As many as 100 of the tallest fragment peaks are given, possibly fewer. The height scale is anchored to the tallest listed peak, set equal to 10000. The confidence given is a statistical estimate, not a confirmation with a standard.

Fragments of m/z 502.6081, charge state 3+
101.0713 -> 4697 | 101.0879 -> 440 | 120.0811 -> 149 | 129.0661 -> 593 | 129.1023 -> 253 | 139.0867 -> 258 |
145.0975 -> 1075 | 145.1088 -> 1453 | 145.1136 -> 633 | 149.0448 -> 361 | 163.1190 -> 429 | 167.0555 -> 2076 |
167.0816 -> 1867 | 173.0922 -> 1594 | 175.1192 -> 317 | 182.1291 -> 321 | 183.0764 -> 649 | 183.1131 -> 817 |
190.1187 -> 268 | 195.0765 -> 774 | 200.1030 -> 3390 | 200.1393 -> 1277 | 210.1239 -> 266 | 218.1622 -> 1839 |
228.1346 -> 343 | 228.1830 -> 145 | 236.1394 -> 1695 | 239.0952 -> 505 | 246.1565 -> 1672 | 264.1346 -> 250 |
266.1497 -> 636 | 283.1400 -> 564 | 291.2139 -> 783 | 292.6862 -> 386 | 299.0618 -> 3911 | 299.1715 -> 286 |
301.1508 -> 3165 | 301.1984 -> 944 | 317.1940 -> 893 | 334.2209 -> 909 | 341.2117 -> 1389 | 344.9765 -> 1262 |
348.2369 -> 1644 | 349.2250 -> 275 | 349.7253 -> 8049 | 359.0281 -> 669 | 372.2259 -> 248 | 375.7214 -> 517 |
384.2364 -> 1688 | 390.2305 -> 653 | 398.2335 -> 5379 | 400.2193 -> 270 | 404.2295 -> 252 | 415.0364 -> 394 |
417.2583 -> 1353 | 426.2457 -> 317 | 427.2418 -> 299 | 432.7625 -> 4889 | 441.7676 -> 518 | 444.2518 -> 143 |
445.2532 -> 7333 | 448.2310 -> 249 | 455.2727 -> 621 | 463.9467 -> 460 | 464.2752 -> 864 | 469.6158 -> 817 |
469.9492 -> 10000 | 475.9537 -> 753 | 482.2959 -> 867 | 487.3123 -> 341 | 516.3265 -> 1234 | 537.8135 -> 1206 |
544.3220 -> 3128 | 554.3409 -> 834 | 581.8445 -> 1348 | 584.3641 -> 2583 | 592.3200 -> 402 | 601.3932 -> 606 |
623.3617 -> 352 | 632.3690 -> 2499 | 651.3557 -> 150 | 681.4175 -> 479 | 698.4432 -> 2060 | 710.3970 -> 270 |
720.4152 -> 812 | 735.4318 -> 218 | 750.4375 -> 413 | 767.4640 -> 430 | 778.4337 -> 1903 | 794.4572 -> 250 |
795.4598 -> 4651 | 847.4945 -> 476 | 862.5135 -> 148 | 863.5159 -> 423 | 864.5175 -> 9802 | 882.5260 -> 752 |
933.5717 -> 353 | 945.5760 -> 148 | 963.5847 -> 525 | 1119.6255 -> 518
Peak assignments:
ion	m/z
y1 +K[iTRAQ4plex]	291.2139
y2 +G	348.2369
y4 +PR	601.3932
y4(2+)	301.1984
y5 +P	698.4432
y5(2+)	349.7253
b1 +[iTRAQ4plex]-T	246.1565
b2 +A	317.1940
b3 +Q	445.2532
b4 +V	544.3220
y3-NH3	487.3123
y4-NH3	584.3641
y4-NH3(2+)	292.6862
y5-NH3	681.4175
y5-NH3(2+)	341.2117
y6-H3PO4	767.4640
y6-H3PO4(2+)	384.2364
y7-H3PO4	864.5175
y7-H3PO4(2+)	432.7625
y8-H3PO4	963.5847
y8-H3PO4(2+)	482.2959
y10-H3PO4(2+)	581.8445
b3-H2O	427.2418
b5-H2O	623.3617
b6-H3PO4	710.3970
a1	218.1622
a3	417.2583
a4	516.3265
precursor-H3PO4(3+)	469.9492
internal AQ	200.1030
internal QV-CO	200.1393
internal QV	228.1346
internal AQV	299.1715
Imm-Q	101.0713
cleaved tag	145.1088
What it could be:
1. [iTRAQ4plex]-TAQVPS[Phospho]PPRGK[iTRAQ4plex], 0.99
Modifications: an iTRAQ 4-plex tag on the N-terminus, phosphorylation on S6 and an iTRAQ 4-plex tag on K11; Precursor mass error: +1.2 ppm; Intensity explained: 59%; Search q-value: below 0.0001; Protein: Apoptotic chromatin condensation inducer in the nucleus (Acin1, Q9JIX8); Protein positions: 998-1008; Protein's organism: Mus musculus; Order not shown by the fragments: P5-S6, P8-R9

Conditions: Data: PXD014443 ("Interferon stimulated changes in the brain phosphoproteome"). The sample was obtained from Mus musculus. Sample conditions: material: primary astrocytes; extract: singly phosphorylated peptides; fraction: 2. Protease used: trypsin. For these measurements the instrument was Q Exactive.